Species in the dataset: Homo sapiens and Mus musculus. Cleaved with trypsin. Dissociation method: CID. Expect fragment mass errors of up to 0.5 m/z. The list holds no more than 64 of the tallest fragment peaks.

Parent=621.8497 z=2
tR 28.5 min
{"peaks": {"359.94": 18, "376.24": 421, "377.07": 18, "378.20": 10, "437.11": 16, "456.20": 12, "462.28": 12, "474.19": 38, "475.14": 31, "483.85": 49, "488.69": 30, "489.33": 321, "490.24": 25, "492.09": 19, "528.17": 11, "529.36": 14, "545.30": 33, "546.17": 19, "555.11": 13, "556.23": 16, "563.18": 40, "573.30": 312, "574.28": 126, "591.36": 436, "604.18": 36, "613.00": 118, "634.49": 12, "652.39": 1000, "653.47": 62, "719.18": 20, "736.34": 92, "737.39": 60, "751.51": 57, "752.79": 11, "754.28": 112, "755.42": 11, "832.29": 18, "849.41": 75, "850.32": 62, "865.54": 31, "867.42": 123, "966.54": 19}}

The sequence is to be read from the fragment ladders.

Since the precursor at m/z 621.8497 has charge 2+, its neutral mass is 1241.685 Da.

Reading the y ions from the C-terminus, with water plus a proton (19.018) as the start:
y1 376.24: +357.22 = K(+229.16)
y2 489.33: +113.09 = L/I
y3 652.39: +163.06 = Y
y4 751.51: +99.12 = V
y5 865.54: +114.03 = N
Subtract the last y ion from the whole peptide (MH+): 377.15 = a gap of unknown composition

b series, reading in from the N-terminus, initial value a proton (1.007):
b? 591.36: +590.35 = a gap of unknown composition
b? 754.28: +162.92 = Y
b? 867.42: +113.14 = L/I
MH+ minus water minus the last b ion: 357.26 = K(+229.16)

Together the steps give (377.15 Da)NVYLK(tmt), with each open stretch written as its mass. Mass does not tell L from I, so L stands for either.

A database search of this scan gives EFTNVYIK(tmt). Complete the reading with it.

EFT accounts for the 377.15 gap (calc. 377.159).
The peptide's calculated mass is 1241.686 Da.

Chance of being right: 99%
Assignments: y1 = 376.24 | y1 iso1 = 377.07 | b4-H2O = 474.19 | y6 2+ = 483.85 | y2 = 489.33 | y2 iso1 = 490.24 | a5 = 563.18 | b5-H2O = 573.30 | b5 = 591.36 | prec-H2O 2+ = 613.00 | y3 = 652.39 | y3 iso1 = 653.47 | b6-H2O = 736.34 | y4 = 751.51 | b6 = 754.28 | b6 iso1 = 755.42 | b7-H2O = 849.41 | y5 = 865.54 | b7 = 867.42